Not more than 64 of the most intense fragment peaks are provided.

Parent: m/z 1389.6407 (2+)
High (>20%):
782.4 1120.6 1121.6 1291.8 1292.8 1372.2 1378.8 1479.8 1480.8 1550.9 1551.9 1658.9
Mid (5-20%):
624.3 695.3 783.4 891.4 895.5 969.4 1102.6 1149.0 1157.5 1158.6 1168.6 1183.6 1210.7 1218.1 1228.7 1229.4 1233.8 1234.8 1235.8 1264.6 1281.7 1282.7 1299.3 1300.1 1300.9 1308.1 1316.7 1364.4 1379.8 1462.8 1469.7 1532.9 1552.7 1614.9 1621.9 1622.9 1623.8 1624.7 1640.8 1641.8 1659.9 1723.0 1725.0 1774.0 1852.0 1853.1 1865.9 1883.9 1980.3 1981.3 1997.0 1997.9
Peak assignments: y4 at 624.3, y5 at 695.3, y6 at 782.4, y7 at 895.5, y9 at 1120.6, y10 at 1234.8, y11 at 1291.8, y12 at 1378.8, y13 at 1479.8, y14 at 1550.9, y15 at 1621.9, y16 at 1723.0, y17 at 1852.0, y21^2 at 1149.0, b10 at 1157.5, b11 at 1228.7, b16 at 1658.9, b18 at 1883.9, b19 at 1997.0, y9-H2O at 1102.6, y13-NH3 at 1462.8, y14-H2O at 1532.9, b11-H2O at 1210.7, b12-H2O at 1281.7, b14-H2O at 1469.7, b16-H2O at 1640.8, b16-NH3 at 1641.8, b18-H2O at 1865.9, y6 13C at 783.4, y9 13C at 1121.6, b10 13C at 1158.6, y10 13C at 1235.8, b12-H2O 13C at 1282.7, y11 13C at 1292.8, y12 13C at 1379.8, y13 13C at 1480.8, y14 13C at 1551.9, y15 13C at 1622.9, b16 13C at 1659.9, y17 13C at 1853.1, b19 13C at 1997.9
Putative peptide: MSTYMLAEETAATSGNPQLSAWQYK
Estimated confidence: 99%
PTMs: none
Mass error: -0.3 ppm
Bond coverage: 14 of 24
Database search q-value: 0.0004
Precursor neutral mass: 2777.267 Da
Order taken from the database: M1-Y4, M5-E8, P17-Q18, W22-K25

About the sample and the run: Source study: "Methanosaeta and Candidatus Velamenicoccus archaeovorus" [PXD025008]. enzyme=trypsin. Recorded with CID fragmentation (instrument: LTQ Orbitrap Velos). Fragment masses are of low resolution, good to about 0.5 m/z.